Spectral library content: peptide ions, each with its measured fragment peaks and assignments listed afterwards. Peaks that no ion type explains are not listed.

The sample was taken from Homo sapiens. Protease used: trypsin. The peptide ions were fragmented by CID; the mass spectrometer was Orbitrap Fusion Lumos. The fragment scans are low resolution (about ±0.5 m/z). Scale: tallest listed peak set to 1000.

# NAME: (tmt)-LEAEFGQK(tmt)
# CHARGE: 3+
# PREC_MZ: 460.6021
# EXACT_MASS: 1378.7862
252.70|243 <y2++>
281.29|330 <y3++>
336.88|41 <b4++>
354.89|740 <y4++>
376.31|922 <y1+>
377.36|71 <y1+ iso1>
410.31|440 <b5++>
438.84|1000 <b6++>
502.74|231 <b7++>
504.34|393 <y2+>
505.29|63 <y2+ iso1>
544.29|176 <y3-NH3+>
561.41|289 <y3+>
672.40|891 <b4+>
673.39|144 <b4+ iso1>
819.47|451 <b5+>
820.49|82 <b5+ iso1>
876.52|148 <b6+>
$$$$
Estimated confidence: 99%

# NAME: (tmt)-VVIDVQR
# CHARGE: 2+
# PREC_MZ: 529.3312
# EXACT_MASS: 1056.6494
175.14|78 <y1+>
286.17|29 <y2-NH3+>
301.25|30 <a1+>
329.32|105 <b1+>
385.29|28 <y3-NH3+>
402.32|753 <y3+>
403.33|37 <y3+ iso1>
428.35|73 <b2+>
500.36|43 <y4-NH3+>
513.46|119 <a3+>
517.28|85 <y4+>
520.48|549 <p-H2O++>
523.38|201 <b3-H2O+>
541.37|55 <b3+>
630.40|45 <y5+>
656.49|1000 <b4+>
657.41|88 <b4+ iso1>
729.53|185 <y6+>
730.55|29 <y6+ iso1>
755.55|111 <b5+>
883.60|98 <b6+>
$$$$
Estimated confidence: 98%

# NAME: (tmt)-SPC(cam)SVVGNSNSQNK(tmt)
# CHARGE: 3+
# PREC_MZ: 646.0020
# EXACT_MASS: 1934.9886
376.40|586 <y1+>
458.91|501 <b7++>
490.38|803 <y2+>
539.29|529 <y8++>
559.47|1000 <b9++>
618.57|577 <y3+>
640.29|918 <p-H2O+++>
659.88|664 <b11++>
705.38|314 <y4+>
760.51|534 <b5+>
781.11|559 <b13++>
819.54|311 <y5+>
859.47|608 <b6+>
916.60|449 <b7+>
1030.58|387 <b8+>
$$$$
Estimated confidence: 99%

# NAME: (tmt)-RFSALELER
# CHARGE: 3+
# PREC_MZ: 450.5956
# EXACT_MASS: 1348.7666
175.16|141 <y1+>
417.29|191 <y3+>
418.20|56 <y3+ iso1>
444.82|411 <p-H2O+++>
467.57|415 <b6++>
524.04|325 <b7++>
546.35|155 <y4+>
547.35|65 <y4+ iso1>
588.70|1000 <b8++>
659.36|78 <y5+>
660.38|44 <y5+ iso1>
$$$$
Estimated confidence: 95%

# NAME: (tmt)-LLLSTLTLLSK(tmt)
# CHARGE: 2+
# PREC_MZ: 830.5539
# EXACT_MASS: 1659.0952
376.32|614 <y1+>
456.39|472 <b2+>
463.34|727 <y2+>
569.44|623 <b3+>
576.45|687 <y3+>
656.49|373 <b4+>
659.53|431 <y10++>
757.62|361 <b5+>
790.62|896 <y5+>
821.58|1000 <p-H2O++>
852.62|327 <b6-H2O+>
870.66|383 <b6+>
903.51|505 <y6+>
971.73|482 <b7+>
1004.62|432 <y7+>
1066.66|750 <b8-H2O+>
1091.67|829 <y8+>
1197.75|509 <b9+>
1204.78|612 <y9+>
1317.80|520 <y10+>
$$$$
Estimated confidence: 99%